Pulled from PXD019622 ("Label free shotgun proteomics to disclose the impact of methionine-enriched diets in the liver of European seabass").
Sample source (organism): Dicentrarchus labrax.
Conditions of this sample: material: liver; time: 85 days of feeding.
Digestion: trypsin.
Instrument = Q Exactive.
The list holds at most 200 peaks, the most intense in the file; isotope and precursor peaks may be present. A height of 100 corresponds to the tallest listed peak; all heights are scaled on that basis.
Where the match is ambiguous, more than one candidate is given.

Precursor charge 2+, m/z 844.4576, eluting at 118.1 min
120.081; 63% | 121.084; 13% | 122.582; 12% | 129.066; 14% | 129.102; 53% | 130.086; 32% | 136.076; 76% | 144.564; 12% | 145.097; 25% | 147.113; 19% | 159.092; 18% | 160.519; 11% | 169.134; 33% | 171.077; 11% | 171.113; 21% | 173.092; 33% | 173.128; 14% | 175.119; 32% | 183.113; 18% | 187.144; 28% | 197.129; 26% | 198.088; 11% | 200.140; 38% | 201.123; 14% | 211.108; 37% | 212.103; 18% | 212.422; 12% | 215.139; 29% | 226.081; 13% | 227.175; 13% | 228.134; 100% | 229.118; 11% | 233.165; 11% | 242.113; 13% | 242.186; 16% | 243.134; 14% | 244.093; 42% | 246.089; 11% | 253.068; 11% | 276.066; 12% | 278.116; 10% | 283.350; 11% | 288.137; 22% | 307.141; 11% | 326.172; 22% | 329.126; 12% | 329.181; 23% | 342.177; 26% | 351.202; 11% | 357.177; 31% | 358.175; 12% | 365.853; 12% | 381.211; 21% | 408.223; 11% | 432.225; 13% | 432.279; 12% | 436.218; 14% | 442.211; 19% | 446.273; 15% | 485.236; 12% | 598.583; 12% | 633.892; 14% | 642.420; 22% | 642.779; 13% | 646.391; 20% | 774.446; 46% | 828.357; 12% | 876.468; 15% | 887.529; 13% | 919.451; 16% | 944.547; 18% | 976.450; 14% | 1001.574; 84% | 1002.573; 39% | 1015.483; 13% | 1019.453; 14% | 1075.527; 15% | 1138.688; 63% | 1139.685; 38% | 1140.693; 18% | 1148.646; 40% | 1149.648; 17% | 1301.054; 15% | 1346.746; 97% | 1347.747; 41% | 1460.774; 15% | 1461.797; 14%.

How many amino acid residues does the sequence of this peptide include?
Residues: 17.

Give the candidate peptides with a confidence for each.
NLNPTFGGLGASLTGLR
Assignment confidence: almost certain

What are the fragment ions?
- immonium F, 120.081
- immonium F iso1, 121.084
- y1, 175.119
- a2, 200.140
- b2-NH3, 211.108
- b2, 228.134
- int LGAS, 329.181
- b3, 342.177
- y4, 446.273
- y6, 646.391
- y8, 774.446
- y9, 887.529
- y10, 944.547
- y11, 1001.574
- y11 iso1, 1002.573
- y12, 1148.646
- y12 iso1, 1149.648
- y14, 1346.746
- y14 iso1, 1347.747
- y15, 1460.774